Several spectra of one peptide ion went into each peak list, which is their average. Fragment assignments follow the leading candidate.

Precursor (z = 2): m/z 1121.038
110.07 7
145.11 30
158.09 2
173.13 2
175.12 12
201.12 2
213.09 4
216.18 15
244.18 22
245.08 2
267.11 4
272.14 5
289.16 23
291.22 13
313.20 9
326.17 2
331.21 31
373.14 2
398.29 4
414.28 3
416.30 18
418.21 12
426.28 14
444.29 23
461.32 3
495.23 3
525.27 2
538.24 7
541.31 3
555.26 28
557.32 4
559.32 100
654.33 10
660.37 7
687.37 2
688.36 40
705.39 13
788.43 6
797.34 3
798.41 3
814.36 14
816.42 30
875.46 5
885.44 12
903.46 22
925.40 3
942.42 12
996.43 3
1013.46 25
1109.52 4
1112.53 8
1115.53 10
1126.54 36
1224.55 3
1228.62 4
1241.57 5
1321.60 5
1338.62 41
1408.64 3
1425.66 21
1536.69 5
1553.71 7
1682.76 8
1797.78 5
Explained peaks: 175.12 -> y_1, 289.16 -> y_2, 418.21 -> y_3, 555.26 -> y_4, 654.33 -> y_5, 814.36 -> y_6, 942.42 -> y_7, 1013.46 -> y_8, 1126.54 -> y_9, 1241.57 -> y_10, 1338.62 -> y_11, 1425.66 -> y_12, 1553.71 -> y_13, 1682.76 -> y_14, 1797.78 -> y_15, 244.18 -> b_1, 331.21 -> b_2, 444.29 -> b_3, 559.32 -> b_4, 688.36 -> b_5, 816.42 -> b_6, 903.46 -> b_7, 1115.53 -> b_9, 1228.62 -> b_10, 158.09 -> y_1-NH3, 272.14 -> y_2-NH3, 538.24 -> y_4-NH3, 797.34 -> y_6-NH3, 925.40 -> y_7-NH3, 996.43 -> y_8-NH3, 1109.52 -> y_9-NH3, 1224.55 -> y_10-NH3, 1321.60 -> y_11-NH3, 1408.64 -> y_12-NH3, 1536.69 -> y_13-NH3, 313.20 -> b_2-H2O, 426.28 -> b_3-H2O, 541.31 -> b_4-H2O, 798.41 -> b_6-H2O, 885.44 -> b_7-H2O, 216.18 -> a_1, 416.30 -> a_3, 660.37 -> a_5, 788.43 -> a_6, 875.46 -> a_7, 1112.53 -> prec-NH3²⁺, 173.13 -> SI-CO internal, 201.12 -> SI internal, 213.09 -> PD internal, 245.08 -> DE internal, 267.11 -> HE internal, 326.17 -> PDI internal, 373.14 -> DEQ internal, 525.27 -> PDIAQ internal, 110.07 -> H immonium, 145.11 -> cleaved tag
Possible sequences: {"[iTRAQ4plex]-VSIDEQSPDIAQC[Carbamidomethyl]VHENR": "very high"}
Modified residues: an iTRAQ 4-plex tag on the N-terminus and carbamidomethylation on C13 | Formula: C89[13C]3H149N28[15N]O34S | Monoisotopic mass: 2240.0613 Da | Explained intensity: 94% | Cleavages seen: 17 of 17

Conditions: Source species: Plasmodium falciparum. The data were collected using HCD fragmentation.